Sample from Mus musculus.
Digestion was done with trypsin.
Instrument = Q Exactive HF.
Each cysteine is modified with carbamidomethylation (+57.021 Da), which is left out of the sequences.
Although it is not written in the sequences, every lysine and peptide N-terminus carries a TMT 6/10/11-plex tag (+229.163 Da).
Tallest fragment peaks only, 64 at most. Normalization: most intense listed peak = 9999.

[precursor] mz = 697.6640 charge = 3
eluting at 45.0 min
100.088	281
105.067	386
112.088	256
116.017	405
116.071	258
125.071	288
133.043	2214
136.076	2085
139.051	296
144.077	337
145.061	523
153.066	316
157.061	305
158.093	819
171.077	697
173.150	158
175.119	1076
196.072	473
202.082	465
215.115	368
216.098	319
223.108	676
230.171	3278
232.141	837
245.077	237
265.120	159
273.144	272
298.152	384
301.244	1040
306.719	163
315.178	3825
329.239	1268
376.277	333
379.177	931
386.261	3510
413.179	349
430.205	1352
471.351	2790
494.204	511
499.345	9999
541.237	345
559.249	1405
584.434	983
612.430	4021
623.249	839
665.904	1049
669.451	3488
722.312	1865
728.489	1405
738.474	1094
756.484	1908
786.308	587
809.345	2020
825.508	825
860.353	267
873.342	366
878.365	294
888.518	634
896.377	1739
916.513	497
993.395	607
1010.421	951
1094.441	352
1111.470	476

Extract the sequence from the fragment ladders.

The precursor ion at m/z 697.6640 carries charge 3+, so its neutral mass is 2089.970 Da.

The y ions, taken from the C-terminus, build up from water plus a proton (19.018):
y1 175.119: +156.101 = R
y2 232.141: +57.022 = G
y3 379.177: +147.036 = M(+15.99)
y4 494.204: +115.027 = D
y5 623.249: +129.045 = E
y6 786.308: +163.059 = Y
y7 873.342: +87.034 = S
MH+ minus the last y ion: 1217.64 = residues left unassigned

b-ion ladder, read starting at the N-terminus, from a single proton (1.007):
b1 329.239: +328.232 = V with the terminal +229.16
b2 386.261: +57.022 = G
b3 499.345: +113.084 = L/I
b4 612.430: +113.085 = L/I
b5 669.451: +57.021 = G
b6 756.484: +87.033 = S
b7 916.513: +160.029 = C(+57.02)

b 916.513 plus y 873.342 differs from the neutral mass plus two protons by 302.13 = residues left unassigned

Partial sequence: VGLLGSC<gap 302.13>SYEDM(+15.99)GR. Each L may be isoleucine.

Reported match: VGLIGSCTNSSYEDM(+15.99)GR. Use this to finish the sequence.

TNS weighs 302.123, for the gap of 302.13.
Whole peptide: calculated 2089.961 Da, measured 2089.970.

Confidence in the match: 0.99
Assigned peaks:
b(3)	499.35
b(4)	612.43
y(3)-CH4SO	315.18
b(2)	386.26
b(5)	669.45
cleaved tag	230.17
a(3)	471.35
immonium C(cam)	133.04
immonium Y	136.08
y(7)-CH4SO	809.35
b(6)	756.48
y(6)-CH4SO	722.31
y(8)-CH4SO	896.38
y(5)-CH4SO	559.25
a(6)	728.49
y(4)-CH4SO	430.21
b(1)	329.24
b(6)-H2O	738.47
y(1)	175.12
a(1)	301.24
a(4)	584.43
y(9)-CH4SO	1010.42
y(3)	379.18
y(5)	623.25
y(2)	232.14
y(1)-NH3	158.09
a(7)	888.52
y(6)	786.31
internal-GS	145.06
y(4)	494.20
b(7)	916.51
y(10)-CH4SO	1111.47
internal-NS	202.08
y(2)-NH3	215.12
y(7)	873.34
internal-TN	216.10
immonium R-NH3	112.09
internal-ED	245.08